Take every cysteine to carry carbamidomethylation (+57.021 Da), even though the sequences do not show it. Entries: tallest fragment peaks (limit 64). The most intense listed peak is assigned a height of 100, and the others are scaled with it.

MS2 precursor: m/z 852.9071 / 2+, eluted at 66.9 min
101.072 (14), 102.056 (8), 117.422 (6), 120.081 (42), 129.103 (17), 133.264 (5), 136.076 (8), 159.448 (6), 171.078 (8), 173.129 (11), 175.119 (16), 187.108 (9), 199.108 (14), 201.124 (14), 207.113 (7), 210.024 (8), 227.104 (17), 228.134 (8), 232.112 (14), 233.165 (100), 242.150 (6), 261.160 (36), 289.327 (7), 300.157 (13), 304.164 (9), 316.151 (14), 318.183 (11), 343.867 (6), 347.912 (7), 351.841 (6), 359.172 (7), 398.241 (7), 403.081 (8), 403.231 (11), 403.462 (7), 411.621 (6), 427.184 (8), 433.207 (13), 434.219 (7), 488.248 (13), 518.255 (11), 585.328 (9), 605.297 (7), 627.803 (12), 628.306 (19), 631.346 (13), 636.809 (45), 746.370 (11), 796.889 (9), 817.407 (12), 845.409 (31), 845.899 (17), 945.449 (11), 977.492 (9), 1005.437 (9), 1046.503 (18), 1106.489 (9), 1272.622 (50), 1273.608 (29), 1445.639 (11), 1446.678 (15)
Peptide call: FIGDPETQADIDVER
ID confidence: 99%
Mods: none
Calculated mass: 1703.8002 Da
Precursor mass error: -0.3 ppm
Share of listed intensity explained: 57%
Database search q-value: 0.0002
Residues the ladder does not order: F1-I2, P5-E6
Fragment ions:
101.072 14 immonium Q
102.056 8 immonium E
117.422 6 n/a
120.081 42 immonium F
129.103 17 n/a
133.264 5 n/a
136.076 8 n/a
159.448 6 n/a
171.078 8 n/a
173.129 11 n/a
175.119 16 y1
187.108 9 n/a
199.108 14 int PE-28
201.124 14 n/a
207.113 7 n/a
210.024 8 n/a
227.104 17 int PE
228.134 8 n/a
232.112 14 n/a
233.165 100 a2
242.150 6 n/a
261.160 36 b2
289.327 7 n/a
300.157 13 int ADI
304.164 9 y2
316.151 14 n/a
318.183 11 b3
343.867 6 n/a
347.912 7 n/a
351.841 6 n/a
359.172 7 n/a
398.241 7 n/a
403.081 8 n/a
403.231 11 y3
403.462 7 n/a
411.621 6 n/a
427.184 8 n/a
433.207 13 b4
434.219 7 n/a
488.248 13 n/a
518.255 11 y4
585.328 9 n/a
605.297 7 n/a
627.803 12 y11-18^2
628.306 19 y11-17^2
631.346 13 y5
636.809 45 y11^2
746.370 11 y6
796.889 9 n/a
817.407 12 y7
845.409 31 n/a
845.899 17 n/a
945.449 11 y8
977.492 9 n/a
1005.437 9 n/a
1046.503 18 y9
1106.489 9 n/a
1272.622 50 y11
1273.608 29 n/a
1445.639 11 n/a
1446.678 15 n/a

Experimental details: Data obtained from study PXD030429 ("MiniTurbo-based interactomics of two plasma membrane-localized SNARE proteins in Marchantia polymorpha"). The sample was taken from Marchantia polymorpha. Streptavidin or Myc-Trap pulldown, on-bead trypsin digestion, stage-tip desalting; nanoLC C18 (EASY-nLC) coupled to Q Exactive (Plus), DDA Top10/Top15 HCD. Enzyme used for proteolysis: trypsin. Spectra were recorded on Q Exactive using HCD fragmentation.